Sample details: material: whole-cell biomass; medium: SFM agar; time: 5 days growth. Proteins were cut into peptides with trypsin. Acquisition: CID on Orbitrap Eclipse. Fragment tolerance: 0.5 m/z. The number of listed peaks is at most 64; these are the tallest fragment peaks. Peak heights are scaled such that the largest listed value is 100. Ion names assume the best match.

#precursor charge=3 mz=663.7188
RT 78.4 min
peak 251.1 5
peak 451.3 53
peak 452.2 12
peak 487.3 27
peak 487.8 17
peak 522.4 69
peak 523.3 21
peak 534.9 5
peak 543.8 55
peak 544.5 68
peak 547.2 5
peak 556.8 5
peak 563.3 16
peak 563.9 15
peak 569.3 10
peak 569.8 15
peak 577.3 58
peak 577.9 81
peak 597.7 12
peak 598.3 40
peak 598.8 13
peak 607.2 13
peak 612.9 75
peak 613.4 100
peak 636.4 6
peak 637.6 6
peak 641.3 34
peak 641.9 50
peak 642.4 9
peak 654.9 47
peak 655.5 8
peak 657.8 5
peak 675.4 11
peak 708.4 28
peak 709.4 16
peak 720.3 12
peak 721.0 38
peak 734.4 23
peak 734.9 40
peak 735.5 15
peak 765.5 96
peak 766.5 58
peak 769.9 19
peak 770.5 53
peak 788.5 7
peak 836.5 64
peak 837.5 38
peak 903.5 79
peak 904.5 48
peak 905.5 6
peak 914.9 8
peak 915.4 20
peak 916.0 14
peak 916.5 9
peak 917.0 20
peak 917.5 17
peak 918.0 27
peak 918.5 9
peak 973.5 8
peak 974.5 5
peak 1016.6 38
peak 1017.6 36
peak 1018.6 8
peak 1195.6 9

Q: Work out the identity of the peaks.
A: 451.3: y1, 487.8: y6++, 522.4: y2, 523.3: y2 isotope, 534.9: y7-H2O++, 543.8: y7++, 577.3: b8++, 612.9: b9++, 641.9: b10++, 675.4: b4, 708.4: y3, 709.4: y3 isotope, 734.9: b11++, 765.5: y4, 766.5: y4 isotope, 769.9: b12++, 788.5: b5, 836.5: y5, 837.5: y5 isotope, 903.5: b6, 904.5: b6 isotope, 973.5: y6, 974.5: y6 isotope, 1016.6: b7

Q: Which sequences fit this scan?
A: [TMTpro]-EAGLIDLHAGWAK[TMTpro]
Confidence in the match: 99%

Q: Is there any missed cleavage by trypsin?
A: It has none.

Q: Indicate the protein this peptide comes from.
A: Phosphoenolpyruvate carboxylase (ppc, A0A291Q9V6), residues 512 to 524.

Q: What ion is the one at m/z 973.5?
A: mz=973.5; ion=y6; description=the last 6 residues (HAGWAK), charge 1+